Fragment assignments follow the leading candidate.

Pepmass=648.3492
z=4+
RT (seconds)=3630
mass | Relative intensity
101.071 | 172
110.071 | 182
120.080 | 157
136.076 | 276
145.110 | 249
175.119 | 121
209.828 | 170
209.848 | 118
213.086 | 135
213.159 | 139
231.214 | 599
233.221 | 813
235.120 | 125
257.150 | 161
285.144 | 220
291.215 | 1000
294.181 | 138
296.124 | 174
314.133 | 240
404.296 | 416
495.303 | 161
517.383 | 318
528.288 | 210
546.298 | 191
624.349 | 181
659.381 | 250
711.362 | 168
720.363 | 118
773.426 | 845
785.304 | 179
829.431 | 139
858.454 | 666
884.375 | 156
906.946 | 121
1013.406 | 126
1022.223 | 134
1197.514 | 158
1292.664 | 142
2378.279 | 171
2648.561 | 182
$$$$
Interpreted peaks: y1 at 291.215, y3 at 495.303, y4 at 624.349, y6 at 858.454, y10 at 1292.664, b5 at 546.298, b6 at 659.381, b7 at 773.426, b5-H2O at 528.288, int PD at 213.086, int PH at 235.120, int PDT-H2O at 296.124, int PDT at 314.133, imm H at 110.071, imm F at 120.080, imm Y at 136.076, cleaved tag at 145.110
Best match: (itraq4)-AGATTLNIPDTVGYTLPHEFGK(itraq4)
Match probability: 0.90
Chemical formula: C112[13C]6H184N28[15N]2O35 | Theoretical neutral mass: 2589.3682 Da | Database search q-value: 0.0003 | Precursor neutral mass: 2589.368 Da | Order taken from the database: A1-T5, I8-V12, G13-L16, P17-H18, F20-G21

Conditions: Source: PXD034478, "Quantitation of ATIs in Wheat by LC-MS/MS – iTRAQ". Organisms in this study: Triticum aestivum and Triticum turgidum subsp. durum. The sample: material: wholemeal flour (grain); extract: total extractable protein (50% 1-propanol, Tris-HCl, DTT), tryptic peptides; itraq mix: control cultivar (114, 116) and ATI-silenced line (115, 117). Protein digestion was performed with trypsin. Analysis was carried out on Q Exactive HF.